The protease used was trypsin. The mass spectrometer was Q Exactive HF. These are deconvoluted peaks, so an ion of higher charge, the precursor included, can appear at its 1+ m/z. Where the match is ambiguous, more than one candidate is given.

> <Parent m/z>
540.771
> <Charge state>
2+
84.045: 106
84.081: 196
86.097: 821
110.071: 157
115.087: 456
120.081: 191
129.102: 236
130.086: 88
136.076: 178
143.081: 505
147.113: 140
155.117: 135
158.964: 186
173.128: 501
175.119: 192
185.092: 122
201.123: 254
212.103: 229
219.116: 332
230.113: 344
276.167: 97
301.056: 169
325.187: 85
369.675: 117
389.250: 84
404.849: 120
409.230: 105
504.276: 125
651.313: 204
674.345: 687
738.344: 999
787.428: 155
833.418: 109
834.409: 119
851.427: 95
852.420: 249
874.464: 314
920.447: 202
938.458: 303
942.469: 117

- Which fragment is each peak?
  86.097 [imm(L/I)], 115.087 [a2], 143.081 [b2], 173.128 [internal-SL-CO], 175.119 [y1], 201.123 [internal-SL], 212.103 [b3-H2O], 230.113 [b3], 276.167 [y2], 325.187 [b4-H2O], 369.675 [y6²⁺], 389.250 [y3], 504.276 [y4], 651.313 [y5], 674.345 [y6-CH4SO], 738.344 [y6], 787.428 [y7-CH4SO], 833.418 [y7-H2O], 834.409 [y7-NH3], 851.427 [y7], 874.464 [y8-CH4SO], 920.447 [y8-H2O], 938.458 [y8]

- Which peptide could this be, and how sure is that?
  AASLSM[Oxidation]DLTR
Posterior probability: 0.99